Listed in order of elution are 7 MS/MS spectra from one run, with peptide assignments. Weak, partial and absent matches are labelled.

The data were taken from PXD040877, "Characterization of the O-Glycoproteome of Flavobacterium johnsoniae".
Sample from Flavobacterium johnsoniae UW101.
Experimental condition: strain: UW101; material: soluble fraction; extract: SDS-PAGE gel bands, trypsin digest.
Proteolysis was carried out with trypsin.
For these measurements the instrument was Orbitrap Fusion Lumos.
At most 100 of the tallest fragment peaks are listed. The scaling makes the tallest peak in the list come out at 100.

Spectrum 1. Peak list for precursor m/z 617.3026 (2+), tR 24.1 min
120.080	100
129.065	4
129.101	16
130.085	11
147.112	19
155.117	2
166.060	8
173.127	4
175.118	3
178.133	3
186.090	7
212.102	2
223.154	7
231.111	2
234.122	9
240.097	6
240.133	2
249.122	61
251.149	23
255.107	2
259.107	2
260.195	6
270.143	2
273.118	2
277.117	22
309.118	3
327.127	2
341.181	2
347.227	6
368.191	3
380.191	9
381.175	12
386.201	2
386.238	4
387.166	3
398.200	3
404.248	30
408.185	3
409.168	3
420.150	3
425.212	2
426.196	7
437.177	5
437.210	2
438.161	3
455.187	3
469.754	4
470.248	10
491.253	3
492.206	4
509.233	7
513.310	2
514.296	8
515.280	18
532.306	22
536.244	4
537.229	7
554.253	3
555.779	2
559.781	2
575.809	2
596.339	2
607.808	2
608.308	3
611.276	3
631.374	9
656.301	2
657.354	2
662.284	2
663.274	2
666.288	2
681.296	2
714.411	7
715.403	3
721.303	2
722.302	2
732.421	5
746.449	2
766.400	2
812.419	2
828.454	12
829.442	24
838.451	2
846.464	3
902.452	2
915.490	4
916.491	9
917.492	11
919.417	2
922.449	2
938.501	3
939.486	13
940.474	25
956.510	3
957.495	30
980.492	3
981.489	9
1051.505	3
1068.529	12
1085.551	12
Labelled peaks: none made
Leading candidate: no peptide assigned

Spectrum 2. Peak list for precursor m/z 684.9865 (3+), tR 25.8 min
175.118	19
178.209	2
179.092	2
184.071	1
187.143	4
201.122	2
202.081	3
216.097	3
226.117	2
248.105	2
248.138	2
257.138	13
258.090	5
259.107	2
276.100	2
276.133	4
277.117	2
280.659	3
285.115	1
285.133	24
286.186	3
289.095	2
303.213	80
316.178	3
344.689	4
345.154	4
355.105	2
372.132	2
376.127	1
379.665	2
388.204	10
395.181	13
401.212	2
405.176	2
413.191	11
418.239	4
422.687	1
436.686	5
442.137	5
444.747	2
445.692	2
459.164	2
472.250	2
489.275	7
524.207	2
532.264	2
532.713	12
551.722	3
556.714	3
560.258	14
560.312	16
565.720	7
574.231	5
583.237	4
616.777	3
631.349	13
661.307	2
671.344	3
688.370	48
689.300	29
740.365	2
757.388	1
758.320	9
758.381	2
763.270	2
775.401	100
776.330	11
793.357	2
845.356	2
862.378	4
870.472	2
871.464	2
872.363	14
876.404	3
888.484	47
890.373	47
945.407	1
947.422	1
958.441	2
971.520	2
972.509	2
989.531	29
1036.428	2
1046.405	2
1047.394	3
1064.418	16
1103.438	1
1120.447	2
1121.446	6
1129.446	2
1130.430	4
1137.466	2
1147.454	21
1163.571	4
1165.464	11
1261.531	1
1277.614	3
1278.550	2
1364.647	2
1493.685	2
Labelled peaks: none made
Leading candidate: no reliable match

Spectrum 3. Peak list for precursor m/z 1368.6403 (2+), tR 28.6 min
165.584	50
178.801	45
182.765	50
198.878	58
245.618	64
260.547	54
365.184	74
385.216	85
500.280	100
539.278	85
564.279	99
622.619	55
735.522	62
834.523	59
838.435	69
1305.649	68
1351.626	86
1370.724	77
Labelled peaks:
| m/z | ion |
|---|---|
| 500.280 | y5-CH4SO+ |
| 564.279 | y5+ |
| 385.216 | b3+ |
| 365.184 | y3+ |
| 838.435 | b7+ |
Leading candidate: KQQPDQIYNGANDDASGVTAVAQM(ox)AK
Reliability: toss-up, 60%
Competing matches: -

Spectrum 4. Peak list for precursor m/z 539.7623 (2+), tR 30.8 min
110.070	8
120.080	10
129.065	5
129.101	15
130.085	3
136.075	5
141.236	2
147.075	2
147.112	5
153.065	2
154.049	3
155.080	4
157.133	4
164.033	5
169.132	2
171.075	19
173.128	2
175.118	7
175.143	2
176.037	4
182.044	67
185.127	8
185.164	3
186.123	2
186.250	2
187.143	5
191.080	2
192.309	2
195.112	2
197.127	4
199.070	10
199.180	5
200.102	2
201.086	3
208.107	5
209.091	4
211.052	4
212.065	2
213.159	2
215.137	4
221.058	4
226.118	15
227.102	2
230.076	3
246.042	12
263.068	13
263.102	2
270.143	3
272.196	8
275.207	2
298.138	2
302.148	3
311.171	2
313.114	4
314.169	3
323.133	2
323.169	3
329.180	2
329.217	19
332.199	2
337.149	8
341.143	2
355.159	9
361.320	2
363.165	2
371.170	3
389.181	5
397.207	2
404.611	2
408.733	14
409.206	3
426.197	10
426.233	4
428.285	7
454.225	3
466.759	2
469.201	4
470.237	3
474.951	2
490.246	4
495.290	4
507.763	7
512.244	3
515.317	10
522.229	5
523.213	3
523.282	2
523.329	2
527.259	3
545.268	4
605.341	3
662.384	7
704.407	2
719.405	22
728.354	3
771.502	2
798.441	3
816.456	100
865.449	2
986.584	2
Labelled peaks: none made
Leading candidate: unassigned

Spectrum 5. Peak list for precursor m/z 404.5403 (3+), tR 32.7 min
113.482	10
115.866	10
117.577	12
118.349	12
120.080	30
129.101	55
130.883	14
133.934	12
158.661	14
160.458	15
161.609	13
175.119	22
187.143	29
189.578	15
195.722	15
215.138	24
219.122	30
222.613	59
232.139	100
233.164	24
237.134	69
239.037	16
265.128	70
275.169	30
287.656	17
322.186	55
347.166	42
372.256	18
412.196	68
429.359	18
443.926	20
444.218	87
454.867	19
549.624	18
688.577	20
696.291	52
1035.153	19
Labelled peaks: none made
Leading candidate: unidentified

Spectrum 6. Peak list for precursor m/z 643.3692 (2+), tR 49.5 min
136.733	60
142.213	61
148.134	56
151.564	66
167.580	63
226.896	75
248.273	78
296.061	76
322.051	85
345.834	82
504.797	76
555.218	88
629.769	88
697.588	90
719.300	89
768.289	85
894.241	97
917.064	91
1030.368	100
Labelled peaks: none made
Leading candidate: no peptide assigned

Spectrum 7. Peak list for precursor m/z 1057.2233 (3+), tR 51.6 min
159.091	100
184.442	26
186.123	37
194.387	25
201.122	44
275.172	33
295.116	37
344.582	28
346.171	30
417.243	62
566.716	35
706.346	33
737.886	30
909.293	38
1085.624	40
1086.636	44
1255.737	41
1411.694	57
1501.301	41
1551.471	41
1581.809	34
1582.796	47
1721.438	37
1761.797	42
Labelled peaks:
| m/z | ion |
|---|---|
| 159.091 | imm(W) |
| 417.243 | y5+ |
| 1411.694 | b13+ |
| 1086.636 | y12+ isotope |
| 201.122 | a2+ |
| 1255.737 | y14+ |
| 1085.624 | y12+ |
| 186.123 | internal GK |
| 1581.809 | b15+ |
| 275.172 | y3+ |
| 706.346 | b13++ |
Leading candidate: DIILANHTYNAGQIGWFVAGSALNLIAAGKA
Reliability: toss-up, 60%
Competing matches: -